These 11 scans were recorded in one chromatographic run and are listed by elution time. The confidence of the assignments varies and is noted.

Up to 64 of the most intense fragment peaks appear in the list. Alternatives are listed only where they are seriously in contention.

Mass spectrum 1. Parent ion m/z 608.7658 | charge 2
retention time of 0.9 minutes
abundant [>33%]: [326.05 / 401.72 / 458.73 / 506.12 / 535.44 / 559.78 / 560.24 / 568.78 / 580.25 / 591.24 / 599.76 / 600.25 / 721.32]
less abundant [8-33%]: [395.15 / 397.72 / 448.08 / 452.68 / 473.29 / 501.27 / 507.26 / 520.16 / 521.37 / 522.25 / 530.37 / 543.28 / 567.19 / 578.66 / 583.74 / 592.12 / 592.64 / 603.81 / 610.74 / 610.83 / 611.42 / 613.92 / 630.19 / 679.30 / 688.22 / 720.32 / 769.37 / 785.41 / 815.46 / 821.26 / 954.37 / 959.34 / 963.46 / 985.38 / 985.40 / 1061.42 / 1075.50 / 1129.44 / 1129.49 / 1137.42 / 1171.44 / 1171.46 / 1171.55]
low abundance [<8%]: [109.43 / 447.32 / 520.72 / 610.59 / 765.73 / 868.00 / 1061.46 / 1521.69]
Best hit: unknown

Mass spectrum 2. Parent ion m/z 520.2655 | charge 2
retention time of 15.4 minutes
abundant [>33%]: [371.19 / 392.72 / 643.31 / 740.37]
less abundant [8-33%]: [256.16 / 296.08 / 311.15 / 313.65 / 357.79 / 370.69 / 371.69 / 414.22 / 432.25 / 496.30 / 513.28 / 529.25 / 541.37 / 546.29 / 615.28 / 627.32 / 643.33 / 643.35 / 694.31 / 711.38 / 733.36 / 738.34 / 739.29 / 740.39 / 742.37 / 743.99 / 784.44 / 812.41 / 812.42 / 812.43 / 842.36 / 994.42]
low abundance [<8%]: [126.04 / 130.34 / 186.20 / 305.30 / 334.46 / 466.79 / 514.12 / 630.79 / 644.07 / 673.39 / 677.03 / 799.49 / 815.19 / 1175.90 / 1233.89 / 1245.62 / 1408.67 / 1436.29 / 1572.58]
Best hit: no peptide assigned

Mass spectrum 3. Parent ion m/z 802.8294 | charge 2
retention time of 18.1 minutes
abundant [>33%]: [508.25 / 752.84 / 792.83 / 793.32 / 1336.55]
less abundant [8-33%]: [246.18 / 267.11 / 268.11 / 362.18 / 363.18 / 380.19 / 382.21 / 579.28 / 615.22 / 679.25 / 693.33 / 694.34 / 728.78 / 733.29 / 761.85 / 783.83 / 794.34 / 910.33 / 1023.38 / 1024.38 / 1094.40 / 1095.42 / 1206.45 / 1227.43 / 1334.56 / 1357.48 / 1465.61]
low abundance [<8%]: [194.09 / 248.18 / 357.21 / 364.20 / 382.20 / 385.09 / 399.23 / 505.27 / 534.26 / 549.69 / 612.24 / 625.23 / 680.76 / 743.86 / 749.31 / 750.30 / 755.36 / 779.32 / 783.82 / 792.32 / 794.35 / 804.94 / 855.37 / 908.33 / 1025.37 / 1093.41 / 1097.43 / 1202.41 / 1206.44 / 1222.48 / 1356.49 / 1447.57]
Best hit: none found

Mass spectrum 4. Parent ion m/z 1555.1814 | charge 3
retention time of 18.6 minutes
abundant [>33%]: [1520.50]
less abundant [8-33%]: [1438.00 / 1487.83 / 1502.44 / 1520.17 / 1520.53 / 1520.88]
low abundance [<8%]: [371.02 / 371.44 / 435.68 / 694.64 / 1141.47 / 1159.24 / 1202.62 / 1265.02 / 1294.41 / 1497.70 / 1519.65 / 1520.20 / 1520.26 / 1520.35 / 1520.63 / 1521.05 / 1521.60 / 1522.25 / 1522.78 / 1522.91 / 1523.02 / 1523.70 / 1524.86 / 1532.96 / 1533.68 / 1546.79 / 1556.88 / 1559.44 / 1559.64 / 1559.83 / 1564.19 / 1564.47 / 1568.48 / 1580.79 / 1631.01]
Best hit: unknown

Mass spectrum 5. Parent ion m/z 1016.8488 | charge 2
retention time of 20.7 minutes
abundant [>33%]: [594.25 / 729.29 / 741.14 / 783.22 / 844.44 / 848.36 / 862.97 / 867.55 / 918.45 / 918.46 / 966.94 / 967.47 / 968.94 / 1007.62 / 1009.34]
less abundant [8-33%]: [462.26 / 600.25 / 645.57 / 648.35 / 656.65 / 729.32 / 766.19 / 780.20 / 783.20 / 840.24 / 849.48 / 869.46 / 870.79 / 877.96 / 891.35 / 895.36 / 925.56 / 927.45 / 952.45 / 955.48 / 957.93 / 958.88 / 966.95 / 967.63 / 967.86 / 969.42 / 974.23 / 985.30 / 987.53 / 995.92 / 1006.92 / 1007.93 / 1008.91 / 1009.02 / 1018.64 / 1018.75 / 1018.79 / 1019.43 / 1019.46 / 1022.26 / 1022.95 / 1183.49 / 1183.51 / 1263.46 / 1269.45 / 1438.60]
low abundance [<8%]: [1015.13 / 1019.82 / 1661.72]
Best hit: none found

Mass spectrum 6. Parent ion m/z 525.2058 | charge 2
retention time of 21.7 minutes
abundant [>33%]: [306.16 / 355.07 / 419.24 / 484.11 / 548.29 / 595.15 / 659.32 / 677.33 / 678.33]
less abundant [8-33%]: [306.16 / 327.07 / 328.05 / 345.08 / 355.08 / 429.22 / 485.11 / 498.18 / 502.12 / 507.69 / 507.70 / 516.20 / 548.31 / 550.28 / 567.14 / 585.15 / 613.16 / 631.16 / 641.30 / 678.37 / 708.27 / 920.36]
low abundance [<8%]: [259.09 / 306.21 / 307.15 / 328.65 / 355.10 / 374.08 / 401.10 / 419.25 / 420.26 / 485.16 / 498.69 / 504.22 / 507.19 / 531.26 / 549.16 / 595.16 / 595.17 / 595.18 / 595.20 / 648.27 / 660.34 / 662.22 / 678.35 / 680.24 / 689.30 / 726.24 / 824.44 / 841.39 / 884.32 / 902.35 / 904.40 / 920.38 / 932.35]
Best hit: EY[+79.9663]EEIMR
Match confidence: very likely, 95%
Close rivals: none close
Modified residues: phosphorylation on Y2 | Monoisotopic mass: 1048.3937 Da | Organism: Homo sapiens | Stretches of unproven order: M6-R7
Explained peaks: 484.11 is b3-H2O; 677.33 is y5; 419.24 is y3; 355.07 is b2-H2O; 548.29 is y4; 659.32 is y5-H2O; 306.16 is y2; 920.36 is y6; 516.20 is precursor-H2O++; 613.16 is b4-H2O; 631.16 is b4; 345.08 is a2; 502.12 is b3; 902.35 is y6-H2O; 531.26 is y4-NH3; 726.24 is b5-H2O

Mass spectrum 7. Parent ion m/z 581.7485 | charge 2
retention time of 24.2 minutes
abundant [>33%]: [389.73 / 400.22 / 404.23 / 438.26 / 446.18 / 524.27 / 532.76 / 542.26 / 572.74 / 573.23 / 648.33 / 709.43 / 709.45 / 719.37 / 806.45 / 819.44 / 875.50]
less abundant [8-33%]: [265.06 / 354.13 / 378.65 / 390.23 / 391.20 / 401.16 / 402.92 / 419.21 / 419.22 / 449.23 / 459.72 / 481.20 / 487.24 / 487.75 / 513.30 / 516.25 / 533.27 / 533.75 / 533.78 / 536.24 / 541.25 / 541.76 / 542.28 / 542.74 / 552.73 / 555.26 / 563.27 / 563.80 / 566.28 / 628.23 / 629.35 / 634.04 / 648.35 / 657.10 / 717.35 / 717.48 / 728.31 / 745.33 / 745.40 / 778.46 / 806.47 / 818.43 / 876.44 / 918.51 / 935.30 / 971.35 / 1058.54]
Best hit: none found

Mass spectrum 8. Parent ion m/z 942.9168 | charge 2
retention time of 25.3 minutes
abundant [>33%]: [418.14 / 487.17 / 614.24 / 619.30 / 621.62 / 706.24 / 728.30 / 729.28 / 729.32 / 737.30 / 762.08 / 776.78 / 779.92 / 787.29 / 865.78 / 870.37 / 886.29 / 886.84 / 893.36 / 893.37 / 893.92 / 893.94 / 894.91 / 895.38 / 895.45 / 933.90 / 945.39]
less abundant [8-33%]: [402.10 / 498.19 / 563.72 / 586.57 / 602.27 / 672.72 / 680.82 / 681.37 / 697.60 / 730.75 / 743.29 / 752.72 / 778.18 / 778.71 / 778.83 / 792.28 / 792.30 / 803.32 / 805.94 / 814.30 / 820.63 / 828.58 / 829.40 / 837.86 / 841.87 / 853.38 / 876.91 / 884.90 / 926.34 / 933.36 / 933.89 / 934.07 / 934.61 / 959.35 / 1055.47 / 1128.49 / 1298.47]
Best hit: none found

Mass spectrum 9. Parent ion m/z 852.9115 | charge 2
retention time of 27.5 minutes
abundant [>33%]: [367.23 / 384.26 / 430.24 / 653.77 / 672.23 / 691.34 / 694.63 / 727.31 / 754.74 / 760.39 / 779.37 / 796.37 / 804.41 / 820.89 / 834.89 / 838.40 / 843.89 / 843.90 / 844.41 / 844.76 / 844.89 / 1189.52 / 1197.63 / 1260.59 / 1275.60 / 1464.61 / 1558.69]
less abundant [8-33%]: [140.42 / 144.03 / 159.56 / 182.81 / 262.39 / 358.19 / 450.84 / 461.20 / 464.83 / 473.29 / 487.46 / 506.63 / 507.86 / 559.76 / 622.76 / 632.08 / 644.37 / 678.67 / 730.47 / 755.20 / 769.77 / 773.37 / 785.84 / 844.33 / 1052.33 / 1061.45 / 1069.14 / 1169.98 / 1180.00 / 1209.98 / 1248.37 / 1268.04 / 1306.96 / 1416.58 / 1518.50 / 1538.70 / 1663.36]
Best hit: no peptide assigned

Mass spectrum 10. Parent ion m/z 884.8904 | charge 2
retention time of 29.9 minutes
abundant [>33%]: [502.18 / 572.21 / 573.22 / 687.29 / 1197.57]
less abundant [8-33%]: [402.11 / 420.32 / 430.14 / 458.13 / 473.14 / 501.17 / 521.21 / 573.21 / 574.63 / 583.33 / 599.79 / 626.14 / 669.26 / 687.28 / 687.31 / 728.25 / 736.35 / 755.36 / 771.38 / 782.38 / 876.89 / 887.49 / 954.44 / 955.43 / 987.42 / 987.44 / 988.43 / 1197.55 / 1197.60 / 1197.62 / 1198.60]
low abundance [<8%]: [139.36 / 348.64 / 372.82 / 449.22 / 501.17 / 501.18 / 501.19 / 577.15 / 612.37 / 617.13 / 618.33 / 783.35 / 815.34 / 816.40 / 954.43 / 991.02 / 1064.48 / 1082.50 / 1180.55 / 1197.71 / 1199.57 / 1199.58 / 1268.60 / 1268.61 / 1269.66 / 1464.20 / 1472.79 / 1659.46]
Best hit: ASY[+79.9663]VAPLTAQPATY[+79.9663]R
Match confidence: near certain, 99%
Close rivals: none close
Modified residues: phosphorylation on Y3 and phosphorylation on Y14 | Monoisotopic mass: 1767.7634 Da | Organism: Homo sapiens | Stretches of unproven order: A1-Y3, T8-A9, P11-R15
Explained peaks: 572.21 is b5; 1197.57 is y10; 502.18 is y3-NH3; 402.11 is b3; 430.14 is int. SY[+79.9663]V; 687.28 is y5; 669.26 is b6; 987.44 is y8; 573.21 is y4-NH3; 954.44 is b9; 501.19 is y3-H2O; 815.34 is y6; 501.17 is b4; 1064.48 is b10-H2O; 1268.60 is y11; 1180.55 is y10-NH3; 1082.50 is b10

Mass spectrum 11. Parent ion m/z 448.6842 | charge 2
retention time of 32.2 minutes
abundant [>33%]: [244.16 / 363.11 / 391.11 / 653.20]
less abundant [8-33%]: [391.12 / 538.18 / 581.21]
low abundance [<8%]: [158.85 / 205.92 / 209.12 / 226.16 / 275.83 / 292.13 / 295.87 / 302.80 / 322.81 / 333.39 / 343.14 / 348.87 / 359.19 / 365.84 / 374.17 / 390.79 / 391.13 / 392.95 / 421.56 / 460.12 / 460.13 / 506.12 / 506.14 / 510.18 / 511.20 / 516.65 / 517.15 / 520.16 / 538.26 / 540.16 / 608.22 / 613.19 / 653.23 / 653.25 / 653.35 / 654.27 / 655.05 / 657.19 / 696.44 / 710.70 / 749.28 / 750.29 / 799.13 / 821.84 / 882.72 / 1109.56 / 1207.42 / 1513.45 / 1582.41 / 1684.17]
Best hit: no reliable match

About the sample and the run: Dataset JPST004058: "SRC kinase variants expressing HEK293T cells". The sample comes from Homo sapiens. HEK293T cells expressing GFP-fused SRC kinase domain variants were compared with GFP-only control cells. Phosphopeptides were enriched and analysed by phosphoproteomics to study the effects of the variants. Conditions of this sample: strain: HEK293T; material: cell lysate; extract: TiO2 phosphopeptide enrichment. The peptides result from digestion with trypsin.